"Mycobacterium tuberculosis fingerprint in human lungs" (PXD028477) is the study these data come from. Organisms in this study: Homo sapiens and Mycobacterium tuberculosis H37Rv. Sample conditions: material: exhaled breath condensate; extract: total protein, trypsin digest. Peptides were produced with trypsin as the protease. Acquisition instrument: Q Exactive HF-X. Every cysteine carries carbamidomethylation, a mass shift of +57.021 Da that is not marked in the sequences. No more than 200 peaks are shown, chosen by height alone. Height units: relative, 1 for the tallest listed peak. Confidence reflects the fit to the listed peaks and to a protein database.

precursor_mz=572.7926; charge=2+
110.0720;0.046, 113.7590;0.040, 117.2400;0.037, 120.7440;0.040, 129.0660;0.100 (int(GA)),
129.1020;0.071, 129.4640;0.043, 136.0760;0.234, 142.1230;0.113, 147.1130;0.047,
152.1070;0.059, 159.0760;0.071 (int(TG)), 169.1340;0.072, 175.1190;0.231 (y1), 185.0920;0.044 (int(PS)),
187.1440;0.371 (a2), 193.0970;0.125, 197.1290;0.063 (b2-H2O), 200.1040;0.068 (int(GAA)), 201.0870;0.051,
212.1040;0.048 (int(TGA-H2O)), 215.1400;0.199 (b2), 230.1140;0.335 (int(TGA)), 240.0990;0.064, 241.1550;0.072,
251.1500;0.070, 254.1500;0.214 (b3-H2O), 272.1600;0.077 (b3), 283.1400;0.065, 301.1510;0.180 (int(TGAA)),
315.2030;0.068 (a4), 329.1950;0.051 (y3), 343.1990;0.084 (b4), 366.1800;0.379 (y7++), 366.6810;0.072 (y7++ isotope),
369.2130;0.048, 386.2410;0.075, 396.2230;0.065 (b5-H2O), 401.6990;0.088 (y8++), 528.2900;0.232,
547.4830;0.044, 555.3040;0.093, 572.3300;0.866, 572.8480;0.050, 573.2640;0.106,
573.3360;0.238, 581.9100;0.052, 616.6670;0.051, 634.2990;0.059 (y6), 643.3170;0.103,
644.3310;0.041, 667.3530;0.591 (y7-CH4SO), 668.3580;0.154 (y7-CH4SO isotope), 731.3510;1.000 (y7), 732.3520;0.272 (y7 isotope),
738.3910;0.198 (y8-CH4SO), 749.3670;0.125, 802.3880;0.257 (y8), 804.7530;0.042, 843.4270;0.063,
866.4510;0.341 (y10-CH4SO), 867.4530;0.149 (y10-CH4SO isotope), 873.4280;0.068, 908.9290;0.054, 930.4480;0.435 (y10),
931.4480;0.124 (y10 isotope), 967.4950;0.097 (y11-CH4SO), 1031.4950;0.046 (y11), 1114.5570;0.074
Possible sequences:
1. LTGAAPSM(ox)AGPR | confident
Monoisotopic mass: 1143.5706 Da | Mass error: +0.0 ppm | Explained intensity: 64% | Cleavages seen: 8 of 11 | Protein match: Exopolyphosphatase 1 (ppx1, P9WHV5) | Observed mass: 1143.571 Da | Order taken from the database: S7-A9, G10-P11